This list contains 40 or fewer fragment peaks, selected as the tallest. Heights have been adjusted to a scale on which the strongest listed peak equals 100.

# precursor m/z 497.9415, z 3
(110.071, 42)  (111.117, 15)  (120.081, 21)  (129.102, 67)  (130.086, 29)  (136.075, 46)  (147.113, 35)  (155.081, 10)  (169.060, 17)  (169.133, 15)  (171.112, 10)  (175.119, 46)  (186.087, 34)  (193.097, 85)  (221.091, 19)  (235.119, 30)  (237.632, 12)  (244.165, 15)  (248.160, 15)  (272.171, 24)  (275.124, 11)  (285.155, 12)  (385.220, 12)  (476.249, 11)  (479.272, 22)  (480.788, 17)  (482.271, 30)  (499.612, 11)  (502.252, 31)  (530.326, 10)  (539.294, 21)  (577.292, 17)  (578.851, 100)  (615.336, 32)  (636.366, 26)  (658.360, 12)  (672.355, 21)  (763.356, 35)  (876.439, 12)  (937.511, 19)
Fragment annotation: [(175.119, "y1 +R"), (480.788, "y8++"), (530.326, "y9++ +V"), (578.851, "y10++ +P"), (636.366, "y11++ +D"), (221.091, "b2 +GY"), (193.097, "a2"), (136.075, "immonium Y")]
Top hit: GYDPVYGARPLKR
Chance of being right: 0.90
Other possibilities: none in contention
Calculated monoisotopic mass: 1490.7994 Da | Intensity explained: 33% | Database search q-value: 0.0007 | From protein: Chaperone protein ClpB (clpB, Q9A9T4) | Location: 805-817 | Neutral mass: 1490.803 Da | Residues whose order the peaks leave open: G1-Y2, Y6-K12
Likely also present: HHNLLIGETTAER [z=3] - b2 275.124, y4 476.249, b4 502.252, y5 577.292, b5 615.336, y7 763.356, y8 876.439

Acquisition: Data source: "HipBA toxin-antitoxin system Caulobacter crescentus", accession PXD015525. The analysed material came from Caulobacter vibrioides NA1000. The study examines three hipBA toxin-antitoxin modules in Caulobacter crescentus and their role in antibiotic persistence and phosphorylation of aminoacyl-tRNA synthetases. These runs are an initial phosphoproteome of unstressed wild-type NA1000 in exponential growth, analysed as strong cation exchange fractions enriched for phosphopeptides. Recorded for this sample: strain: NA1000; material: cells; genotype: wild type; time: exponential phase; medium: PYE; extract: SCX fraction, IMAC phosphopeptide enrichment. Proteolysis: trypsin. Mass spectrometer Q Exactive, fragmentation HCD.